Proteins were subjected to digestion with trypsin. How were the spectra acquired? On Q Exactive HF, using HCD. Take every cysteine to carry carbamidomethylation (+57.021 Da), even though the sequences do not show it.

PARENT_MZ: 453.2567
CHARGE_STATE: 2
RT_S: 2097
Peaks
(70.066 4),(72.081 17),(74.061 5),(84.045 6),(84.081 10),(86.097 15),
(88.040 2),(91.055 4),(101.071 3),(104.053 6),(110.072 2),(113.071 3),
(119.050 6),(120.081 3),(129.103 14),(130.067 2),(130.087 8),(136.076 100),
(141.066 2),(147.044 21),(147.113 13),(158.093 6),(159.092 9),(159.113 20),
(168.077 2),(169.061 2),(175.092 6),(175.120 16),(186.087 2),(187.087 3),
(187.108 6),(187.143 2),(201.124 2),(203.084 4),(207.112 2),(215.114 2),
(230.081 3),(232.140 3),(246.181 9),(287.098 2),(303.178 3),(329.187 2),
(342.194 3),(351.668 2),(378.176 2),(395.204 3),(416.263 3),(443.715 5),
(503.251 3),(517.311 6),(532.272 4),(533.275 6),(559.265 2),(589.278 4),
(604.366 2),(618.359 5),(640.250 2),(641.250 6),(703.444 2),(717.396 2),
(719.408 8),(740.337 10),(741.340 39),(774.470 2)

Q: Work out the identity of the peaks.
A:
mz,ion
159.113,a2
72.081,Imm-V
175.120,y1
86.097,Imm-L/I
719.408,y7
158.093,y1-NH3
187.108,b2
517.311,y5
618.359,y6
74.061,Imm-T
303.178,y3
416.263,y4
232.140,y2
215.114,y2-NH3

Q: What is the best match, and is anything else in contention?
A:
1. SVTTTIAGR (99%)

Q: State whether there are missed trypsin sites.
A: None were missed.

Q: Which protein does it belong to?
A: Putative integrin, alpha subunit (PBR_0895, D8DW34), residues 1274 to 1282.